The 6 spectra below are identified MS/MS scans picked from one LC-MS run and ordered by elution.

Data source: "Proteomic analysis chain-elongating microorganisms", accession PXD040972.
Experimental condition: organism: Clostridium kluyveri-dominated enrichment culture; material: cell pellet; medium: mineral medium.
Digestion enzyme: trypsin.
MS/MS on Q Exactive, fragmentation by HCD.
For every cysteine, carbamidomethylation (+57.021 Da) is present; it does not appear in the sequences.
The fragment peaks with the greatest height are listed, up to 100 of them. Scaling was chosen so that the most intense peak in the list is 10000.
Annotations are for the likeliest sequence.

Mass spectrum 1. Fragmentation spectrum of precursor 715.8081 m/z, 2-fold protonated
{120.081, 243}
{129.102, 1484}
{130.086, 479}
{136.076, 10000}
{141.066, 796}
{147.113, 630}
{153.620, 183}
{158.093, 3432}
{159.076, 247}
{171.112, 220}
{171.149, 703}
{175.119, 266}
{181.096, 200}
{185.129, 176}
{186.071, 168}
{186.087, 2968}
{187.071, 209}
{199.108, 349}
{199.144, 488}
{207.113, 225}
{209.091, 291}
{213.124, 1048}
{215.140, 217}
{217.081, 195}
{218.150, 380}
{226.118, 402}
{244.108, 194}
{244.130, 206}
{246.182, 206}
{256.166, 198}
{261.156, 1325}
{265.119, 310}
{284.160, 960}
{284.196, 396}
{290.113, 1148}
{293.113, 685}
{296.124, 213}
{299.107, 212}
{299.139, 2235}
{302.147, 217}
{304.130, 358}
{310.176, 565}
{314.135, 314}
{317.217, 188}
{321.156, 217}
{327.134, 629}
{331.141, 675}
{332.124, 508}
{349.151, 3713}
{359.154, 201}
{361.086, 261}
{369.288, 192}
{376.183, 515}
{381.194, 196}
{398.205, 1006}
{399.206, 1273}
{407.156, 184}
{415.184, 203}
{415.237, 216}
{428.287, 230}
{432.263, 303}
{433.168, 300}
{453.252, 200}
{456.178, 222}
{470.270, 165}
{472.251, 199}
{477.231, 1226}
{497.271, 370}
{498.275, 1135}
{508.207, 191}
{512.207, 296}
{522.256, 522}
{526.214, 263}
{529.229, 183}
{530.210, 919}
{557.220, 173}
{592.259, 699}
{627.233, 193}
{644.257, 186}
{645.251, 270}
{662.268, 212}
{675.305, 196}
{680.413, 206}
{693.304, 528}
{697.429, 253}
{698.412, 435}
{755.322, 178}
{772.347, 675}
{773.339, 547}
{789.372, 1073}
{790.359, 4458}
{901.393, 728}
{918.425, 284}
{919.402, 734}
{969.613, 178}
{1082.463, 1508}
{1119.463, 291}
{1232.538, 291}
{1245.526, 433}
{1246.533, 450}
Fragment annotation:
* 147.113 = y1 +K
* 261.156 = y2 +N
* 376.183 = y3 +D
* 477.231 = y4 +T
* 592.259 = y5 +N[+0.9840]
* 693.304 = y6 +T
* 790.359 = y7 +P
* 919.402 = y8 +E
* 1082.463 = y9 +Y
* 1245.526 = y10 +Y
* 186.087 = b2 +NA
* 349.151 = b3 +Y
* 129.102 = y1-H2O
* 130.086 = y1-NH3
* 244.130 = y2-NH3
* 359.154 = y3-NH3
* 772.347 = y7-H2O
* 773.339 = y7-NH3
* 901.393 = y8-H2O
* 331.141 = b3-H2O
* 332.124 = b3-NH3
* 158.093 = a2
* 321.156 = a3
* 171.112 = internal PT-CO
* 181.096 = internal PT-H2O
* 199.108 = internal PT
* 217.081 = internal TN[+0.9840]
* 265.119 = internal YE-CO
* 293.113 = internal YE
* 296.124 = internal PTN[+0.9840]-H2O
* 299.139 = internal YY-CO
* 314.135 = internal PTN[+0.9840]
* 327.134 = internal YY
* 415.184 = internal PTN[+0.9840]T
* 456.178 = internal YYE
* 530.210 = internal PTN[+0.9840]TD
* 644.257 = internal PTN[+0.9840]TDN
* 136.076 = imm. Y
* 1246.533 = y10 13C
Suggested sequence: NAYYEPTN[+0.9840]TDNK
Probability: 99%
Theoretical neutral mass: 1429.5998 Da
Bonds covered: 10 of 11

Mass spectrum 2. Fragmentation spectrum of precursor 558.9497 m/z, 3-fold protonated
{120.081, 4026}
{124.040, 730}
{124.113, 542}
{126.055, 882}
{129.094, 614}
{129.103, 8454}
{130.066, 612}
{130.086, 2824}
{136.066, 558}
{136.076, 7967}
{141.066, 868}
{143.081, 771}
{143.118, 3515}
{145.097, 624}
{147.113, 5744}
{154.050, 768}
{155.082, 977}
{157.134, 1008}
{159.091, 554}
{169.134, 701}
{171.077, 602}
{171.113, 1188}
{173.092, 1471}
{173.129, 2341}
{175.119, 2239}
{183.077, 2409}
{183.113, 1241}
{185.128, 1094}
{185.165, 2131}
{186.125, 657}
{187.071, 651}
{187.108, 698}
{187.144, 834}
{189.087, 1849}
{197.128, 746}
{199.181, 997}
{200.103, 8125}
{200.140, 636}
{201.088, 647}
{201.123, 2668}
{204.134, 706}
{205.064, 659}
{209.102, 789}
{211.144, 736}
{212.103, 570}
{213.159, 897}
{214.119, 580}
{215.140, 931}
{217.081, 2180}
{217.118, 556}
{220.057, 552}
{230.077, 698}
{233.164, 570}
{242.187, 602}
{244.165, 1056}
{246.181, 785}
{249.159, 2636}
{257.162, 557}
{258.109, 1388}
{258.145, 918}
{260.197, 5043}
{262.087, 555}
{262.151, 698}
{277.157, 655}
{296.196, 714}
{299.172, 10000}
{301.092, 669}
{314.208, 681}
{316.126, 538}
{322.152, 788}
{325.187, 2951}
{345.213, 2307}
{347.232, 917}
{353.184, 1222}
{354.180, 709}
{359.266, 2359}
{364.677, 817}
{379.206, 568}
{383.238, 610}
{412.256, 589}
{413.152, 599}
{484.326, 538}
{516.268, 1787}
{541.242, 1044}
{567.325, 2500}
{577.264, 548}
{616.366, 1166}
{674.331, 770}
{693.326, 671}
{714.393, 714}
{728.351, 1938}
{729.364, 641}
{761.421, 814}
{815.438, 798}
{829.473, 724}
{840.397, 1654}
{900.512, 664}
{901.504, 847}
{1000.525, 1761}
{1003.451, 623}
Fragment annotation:
* 147.113 = y1 +K
* 246.181 = y2 +V
* 383.238 = y3 +H
* 567.325 = y5 +PS
* 714.393 = y6 +F
* 815.438 = y7 +T
* 1000.525 = y10 +GGA
* 201.088 = b2 +EA
* 258.109 = b3 +G
* 129.103 = y1-H2O
* 130.086 = y1-NH3
* 183.077 = b2-H2O
* 353.184 = b4-H2O
* 173.092 = a2
* 120.081 = imm. F
Suggested sequence: EAGIVGM[+15.9949]GGATFPSHVK at M+1
Probability: 99%
Theoretical neutral mass: 1672.8243 Da
Bonds covered: 9 of 16

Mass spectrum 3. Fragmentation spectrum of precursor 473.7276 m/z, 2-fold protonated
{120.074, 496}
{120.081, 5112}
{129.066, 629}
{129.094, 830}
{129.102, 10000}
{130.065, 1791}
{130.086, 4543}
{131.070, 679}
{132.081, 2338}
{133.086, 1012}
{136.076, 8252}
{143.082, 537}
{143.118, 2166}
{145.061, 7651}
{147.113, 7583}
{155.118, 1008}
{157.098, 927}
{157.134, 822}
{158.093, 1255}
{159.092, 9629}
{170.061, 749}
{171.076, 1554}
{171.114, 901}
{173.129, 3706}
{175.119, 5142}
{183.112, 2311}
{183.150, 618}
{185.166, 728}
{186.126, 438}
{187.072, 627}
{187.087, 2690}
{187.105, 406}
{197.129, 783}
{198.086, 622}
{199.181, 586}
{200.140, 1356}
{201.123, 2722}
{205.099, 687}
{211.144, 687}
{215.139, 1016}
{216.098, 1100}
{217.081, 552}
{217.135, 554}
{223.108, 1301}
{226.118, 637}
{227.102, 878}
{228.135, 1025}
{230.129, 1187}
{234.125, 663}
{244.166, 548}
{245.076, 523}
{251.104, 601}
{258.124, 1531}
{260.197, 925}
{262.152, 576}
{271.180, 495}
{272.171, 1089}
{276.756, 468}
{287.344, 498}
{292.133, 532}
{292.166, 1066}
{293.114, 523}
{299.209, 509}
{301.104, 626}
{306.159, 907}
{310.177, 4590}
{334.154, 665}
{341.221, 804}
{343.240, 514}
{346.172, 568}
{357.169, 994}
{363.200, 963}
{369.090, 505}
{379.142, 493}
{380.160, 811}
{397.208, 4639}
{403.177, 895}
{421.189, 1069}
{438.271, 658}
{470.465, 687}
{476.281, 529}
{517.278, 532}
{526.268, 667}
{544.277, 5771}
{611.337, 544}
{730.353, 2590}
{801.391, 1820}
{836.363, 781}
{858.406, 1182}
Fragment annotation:
* 147.113 = y1 +K
* 310.177 = y2 +Y
* 397.208 = y3 +S
* 544.277 = y4 +F
* 730.353 = y5 +W
* 801.391 = y6 +A
* 858.406 = y7 +G
* 145.061 = b2 +SG
* 216.098 = b3 +A
* 129.102 = y1-H2O
* 130.086 = y1-NH3
* 292.166 = y2-H2O
* 526.268 = y4-H2O
* 357.169 = y5-NH3 2+
* 198.086 = b3-H2O
* 129.066 = internal GA
* 223.108 = internal SY-CO
* 230.129 = internal AW-CO
* 251.104 = internal SY
* 258.124 = internal AW
* 306.159 = internal WF-CO
* 334.154 = internal WF
* 403.177 = internal WFS-H2O
* 421.189 = internal WFS
* 120.081 = imm. F
* 136.076 = imm. Y
* 159.092 = imm. W
Suggested sequence: SGAWFSYK at M+1
Probability: 99%
Theoretical neutral mass: 944.4392 Da
Bonds covered: 7 of 7

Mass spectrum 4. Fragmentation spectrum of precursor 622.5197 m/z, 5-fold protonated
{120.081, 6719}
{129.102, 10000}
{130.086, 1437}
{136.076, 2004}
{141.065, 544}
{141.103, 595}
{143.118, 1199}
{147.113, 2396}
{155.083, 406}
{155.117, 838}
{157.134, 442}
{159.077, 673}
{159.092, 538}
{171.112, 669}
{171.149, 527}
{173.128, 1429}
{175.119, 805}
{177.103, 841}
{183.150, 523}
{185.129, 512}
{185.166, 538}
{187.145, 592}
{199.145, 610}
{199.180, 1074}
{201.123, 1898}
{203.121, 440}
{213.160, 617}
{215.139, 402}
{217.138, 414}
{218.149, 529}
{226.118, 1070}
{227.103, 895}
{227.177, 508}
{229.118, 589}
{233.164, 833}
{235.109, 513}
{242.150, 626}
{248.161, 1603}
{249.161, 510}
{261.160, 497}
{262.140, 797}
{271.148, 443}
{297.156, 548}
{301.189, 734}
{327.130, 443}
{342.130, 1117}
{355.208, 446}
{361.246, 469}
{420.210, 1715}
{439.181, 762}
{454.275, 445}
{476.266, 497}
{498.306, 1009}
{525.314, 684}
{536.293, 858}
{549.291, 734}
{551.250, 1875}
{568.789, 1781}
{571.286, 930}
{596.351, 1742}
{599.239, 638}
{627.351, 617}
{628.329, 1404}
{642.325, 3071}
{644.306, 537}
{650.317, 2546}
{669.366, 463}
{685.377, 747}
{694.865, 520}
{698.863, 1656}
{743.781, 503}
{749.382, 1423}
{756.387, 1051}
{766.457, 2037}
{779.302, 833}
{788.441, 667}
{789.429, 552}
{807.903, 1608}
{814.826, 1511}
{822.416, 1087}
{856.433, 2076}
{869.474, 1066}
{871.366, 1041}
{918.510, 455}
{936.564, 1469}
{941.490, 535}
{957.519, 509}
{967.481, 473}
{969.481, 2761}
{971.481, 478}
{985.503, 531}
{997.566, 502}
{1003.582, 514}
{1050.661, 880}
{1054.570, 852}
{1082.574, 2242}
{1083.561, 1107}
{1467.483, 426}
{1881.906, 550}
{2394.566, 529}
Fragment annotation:
* 147.113 = y1 +K
* 248.161 = y2 +T
* 361.246 = y3 +L
* 498.306 = y4 +H
* 627.351 = y5 +E
* 756.387 = y6 +E
* 869.474 = y7 +I
* 997.566 = y8 +K
* 694.865 = y11 2+ +DFE
* 807.903 = y13 2+ +PE
* 856.433 = y14 2+ +P
* 571.286 = y14 3+
* 568.789 = b11 2+
* 642.325 = b12 2+ +F
* 698.863 = b13 2+ +L
* 129.102 = y1-H2O
* 130.086 = y1-NH3
* 628.329 = y10-H2O 2+
* 297.156 = b3-H2O
* 159.077 = a2
* 342.130 = internal PED
* 439.181 = internal PPED
* 120.081 = imm. F
Suggested sequence: GEKPLDGRPGEFLPPEDFEKIEEHLTK at M+1
Probability: 99%
Theoretical neutral mass: 3106.5611 Da
Bonds covered: 13 of 26

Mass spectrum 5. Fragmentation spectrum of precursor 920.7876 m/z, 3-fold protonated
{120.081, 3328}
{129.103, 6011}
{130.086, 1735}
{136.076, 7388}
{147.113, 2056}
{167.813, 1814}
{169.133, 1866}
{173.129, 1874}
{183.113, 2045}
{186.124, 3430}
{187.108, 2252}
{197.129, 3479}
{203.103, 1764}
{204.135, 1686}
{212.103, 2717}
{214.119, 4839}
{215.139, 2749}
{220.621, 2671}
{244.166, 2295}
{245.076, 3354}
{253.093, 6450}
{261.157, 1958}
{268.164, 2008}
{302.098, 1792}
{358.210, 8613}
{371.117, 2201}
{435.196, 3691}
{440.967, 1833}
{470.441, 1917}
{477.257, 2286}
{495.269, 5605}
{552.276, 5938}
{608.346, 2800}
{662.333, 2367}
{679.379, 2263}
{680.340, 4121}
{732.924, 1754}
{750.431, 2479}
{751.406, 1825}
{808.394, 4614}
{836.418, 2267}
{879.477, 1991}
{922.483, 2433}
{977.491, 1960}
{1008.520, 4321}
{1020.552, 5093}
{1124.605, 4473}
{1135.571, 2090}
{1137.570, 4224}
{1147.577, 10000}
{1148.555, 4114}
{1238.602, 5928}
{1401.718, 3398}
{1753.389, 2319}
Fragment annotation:
* 147.113 = y1 +K
* 261.157 = y2 +N
* 358.210 = y3 +P
* 495.269 = y4 +H
* 608.346 = y5 +I
* 679.379 = y6 +A
* 750.431 = y7 +A
* 879.477 = y8 +E
* 1008.520 = y9 +E
* 1137.570 = y10 +E
* 1238.602 = y11 +T
* 253.093 = b2 +DH
* 552.276 = b5 +SLV
* 680.340 = b6 +Q
* 808.394 = b7 +Q
* 1020.552 = b9 +LV
* 1135.571 = b10 +D
* 129.103 = y1-H2O
* 130.086 = y1-NH3
* 477.257 = y4-H2O
* 435.196 = b4-H2O
* 662.333 = b6-H2O
* 197.129 = internal IT-H2O
* 212.103 = internal PN
* 215.139 = internal IT
* 245.076 = internal DE
* 302.098 = internal DEG
Suggested sequence: DHSLVQQLVDEGSITEEEAAIHPNK at M+1
Probability: 99%
Theoretical neutral mass: 2758.3410 Da
Bonds covered: 17 of 24

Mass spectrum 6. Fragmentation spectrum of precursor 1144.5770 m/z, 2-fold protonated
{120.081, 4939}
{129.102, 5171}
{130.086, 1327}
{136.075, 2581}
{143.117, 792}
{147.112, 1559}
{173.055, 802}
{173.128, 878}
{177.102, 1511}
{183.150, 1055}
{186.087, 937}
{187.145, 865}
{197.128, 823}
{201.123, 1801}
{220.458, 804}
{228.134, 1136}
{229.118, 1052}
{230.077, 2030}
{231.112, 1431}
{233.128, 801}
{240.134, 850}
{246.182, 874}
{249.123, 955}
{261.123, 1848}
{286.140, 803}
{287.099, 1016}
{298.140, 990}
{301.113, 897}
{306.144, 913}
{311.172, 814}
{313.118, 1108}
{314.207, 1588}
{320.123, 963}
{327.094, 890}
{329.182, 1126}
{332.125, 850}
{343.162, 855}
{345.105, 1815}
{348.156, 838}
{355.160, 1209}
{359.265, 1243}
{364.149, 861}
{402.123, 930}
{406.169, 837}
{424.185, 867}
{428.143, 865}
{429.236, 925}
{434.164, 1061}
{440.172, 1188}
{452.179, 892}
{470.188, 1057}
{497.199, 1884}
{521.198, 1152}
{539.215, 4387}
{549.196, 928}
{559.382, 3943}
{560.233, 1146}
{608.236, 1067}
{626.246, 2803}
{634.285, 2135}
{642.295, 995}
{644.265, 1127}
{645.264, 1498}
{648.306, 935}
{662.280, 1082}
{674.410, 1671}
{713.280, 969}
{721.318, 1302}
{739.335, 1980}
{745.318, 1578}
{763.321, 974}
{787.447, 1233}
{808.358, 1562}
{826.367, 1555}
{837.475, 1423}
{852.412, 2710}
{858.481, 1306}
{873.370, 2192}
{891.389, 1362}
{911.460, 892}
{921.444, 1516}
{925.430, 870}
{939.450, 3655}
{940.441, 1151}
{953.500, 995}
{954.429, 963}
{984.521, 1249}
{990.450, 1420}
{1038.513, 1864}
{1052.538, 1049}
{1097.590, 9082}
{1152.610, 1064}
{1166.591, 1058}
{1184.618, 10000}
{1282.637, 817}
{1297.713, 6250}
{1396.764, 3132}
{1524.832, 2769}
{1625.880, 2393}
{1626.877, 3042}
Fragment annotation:
* 147.112 = y1 +K
* 246.182 = y2 +V
* 359.265 = y3 +L
* 559.382 = y5 +SL
* 674.410 = y6 +D
* 837.475 = y7 +Y
* 1097.590 = y9 +PY
* 1184.618 = y10 +S
* 1297.713 = y11 +I
* 1396.764 = y12 +V
* 1524.832 = y14 +GA
* 1625.880 = y15 +T
* 229.118 = b2 +LD
* 286.140 = b3 +G
* 343.162 = b4 +G
* 662.280 = b7 +N[+0.9840]GF
* 763.321 = b8 +T
* 891.389 = b10 +GA
* 990.450 = b11 +V
* 129.102 = y1-H2O
* 130.086 = y1-NH3
* 440.172 = b5-H2O
* 497.199 = b6-H2O
* 644.265 = b7-H2O
* 745.318 = b8-H2O
* 873.370 = b10-H2O
* 201.123 = a2
* 634.285 = a7
* 173.055 = internal DG
* 228.134 = internal GAV
* 230.077 = internal DGG
* 231.112 = internal FT-H2O
* 233.128 = internal PY-CO
* 249.123 = internal FT
* 261.123 = internal PY
* 287.099 = internal GGN[+0.9840]G
* 306.144 = internal GFT
* 314.207 = internal SLL
* 320.123 = internal N[+0.9840]GF
* 329.182 = internal TGAV
* 345.105 = internal DGGN[+0.9840]
* 348.156 = internal SPY
* 424.185 = internal PYY
* 429.236 = internal DSLL
* 539.215 = internal PYYD
* 626.246 = internal PYYDS
* 739.335 = internal PYYDSL
* 120.081 = imm. F
* 136.075 = imm. Y
* 645.264 = b7-H2O 13C
* 1626.877 = y15 13C
Suggested sequence: LDGGN[+0.9840]GFTGAVISPYYDSLLVK at M+1
Probability: 90%
Theoretical neutral mass: 2286.1420 Da
Bonds covered: 15 of 21